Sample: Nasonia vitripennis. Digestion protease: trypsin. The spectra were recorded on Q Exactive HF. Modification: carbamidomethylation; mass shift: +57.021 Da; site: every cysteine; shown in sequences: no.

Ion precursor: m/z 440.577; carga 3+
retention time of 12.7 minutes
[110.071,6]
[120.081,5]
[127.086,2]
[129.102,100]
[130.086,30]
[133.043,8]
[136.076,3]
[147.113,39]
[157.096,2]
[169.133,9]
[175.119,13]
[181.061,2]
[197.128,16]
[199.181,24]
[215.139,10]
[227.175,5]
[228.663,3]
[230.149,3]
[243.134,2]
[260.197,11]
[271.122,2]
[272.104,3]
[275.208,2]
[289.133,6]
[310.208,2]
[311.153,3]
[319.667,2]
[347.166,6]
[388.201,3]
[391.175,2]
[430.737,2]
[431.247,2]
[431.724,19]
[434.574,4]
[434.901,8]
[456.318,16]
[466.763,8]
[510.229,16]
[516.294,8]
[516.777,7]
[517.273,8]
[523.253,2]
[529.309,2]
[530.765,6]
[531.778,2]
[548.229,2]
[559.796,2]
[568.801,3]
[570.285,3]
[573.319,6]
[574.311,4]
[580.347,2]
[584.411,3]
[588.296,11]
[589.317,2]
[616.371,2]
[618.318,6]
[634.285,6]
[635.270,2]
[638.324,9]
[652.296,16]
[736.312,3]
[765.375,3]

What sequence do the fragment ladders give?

The 3+ precursor ion, m/z 440.577, has neutral mass 1318.709 Da.

Beginning at water plus a proton (19.018), read the y ions from the C-terminus:
y1 147.113: +128.095 = K
y2 260.197: +113.084 = L/I
y4 456.318: +196.121 = tentatively P + V, order unknown
y5 584.411: +128.093 = K
From the last y ion to the intact peptide (MH+): 735.31 = an unread stretch

The b ladder begins at 1.007 (a proton) and is read from the N-terminus:
b2 289.133: +288.126 = tentatively C(+57.02) + K, order unknown
b3 388.201: +99.068 = V
b4 548.229: +160.028 = C(+57.02)
b5 635.270: +87.041 = S
b6 736.312: +101.042 = T

Putting the steps together: [288.126 Da]VCSTK[196.121 Da]LK. This is not a full sequence. I and L are not distinguished.

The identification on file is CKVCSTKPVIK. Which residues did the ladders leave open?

C(cam)K accounts for the 288.126 gap (calc. 288.126).
PV accounts for the 196.121 gap (calc. 196.121).
The whole peptide comes to 1318.710 Da, against 1318.709 measured.

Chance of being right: 99%
Assignments: y1-H2O at 129.102, y1-NH3 at 130.086, a1 at 133.043, y1 at 147.113, y4 2+ at 228.663, y2 at 260.197, b2-H2O at 271.122, b2-NH3 at 272.104, b2 at 289.133, b3 at 388.201, precursor-H2O 3+ at 434.574, precursor-NH3 3+ at 434.901, y4 at 456.318, y8 2+ at 466.763, y9 2+ at 516.294, b9 2+ at 530.765, b4 at 548.229, y10 2+ at 580.347, y5 at 584.411, b5 at 635.270, b6 at 736.312